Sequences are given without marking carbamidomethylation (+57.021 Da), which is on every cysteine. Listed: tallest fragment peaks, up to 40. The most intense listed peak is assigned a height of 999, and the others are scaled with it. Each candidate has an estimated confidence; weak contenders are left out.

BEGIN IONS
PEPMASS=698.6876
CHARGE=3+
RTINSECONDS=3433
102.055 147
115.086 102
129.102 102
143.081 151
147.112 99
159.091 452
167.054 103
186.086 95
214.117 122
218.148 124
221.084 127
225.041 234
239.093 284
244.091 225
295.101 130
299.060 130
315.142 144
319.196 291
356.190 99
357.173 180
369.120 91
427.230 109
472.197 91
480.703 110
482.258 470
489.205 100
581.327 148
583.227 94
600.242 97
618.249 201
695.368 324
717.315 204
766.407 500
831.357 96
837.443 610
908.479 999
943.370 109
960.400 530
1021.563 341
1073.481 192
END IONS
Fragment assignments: 147.112 y1, 218.148 y2, 319.196 y3, 482.258 y4, 581.327 y5, 695.368 y6, 766.407 y7, 837.443 y8, 908.479 y9, 1021.563 y10, 489.205 b4, 618.249 b5, 717.315 b6, 831.357 b7, 960.400 b8, 1073.481 b9, 129.102 y1-H2O, 600.242 b5-H2O, 943.370 b8-NH3, 115.086 internal-AA-CO, 143.081 internal-AA, 186.086 internal-AN, 214.117 internal-VN, 244.091 internal-NE, 315.142 internal-WQ, 356.190 internal-AANV, 357.173 internal-QEV, 472.197 internal-EVNE, 102.055 imm(E), 159.091 imm(W)
Best hit: SSWQEVNELIAAANVYTAK
Confidence in the match: very high
Modifications: none
Formula: C93H144N24O31
Bond coverage: 15 of 18
Measured neutral mass: 2093.041 Da

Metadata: Digestion: trypsin. The experiment used Q Exactive HF-X as its mass spectrometer.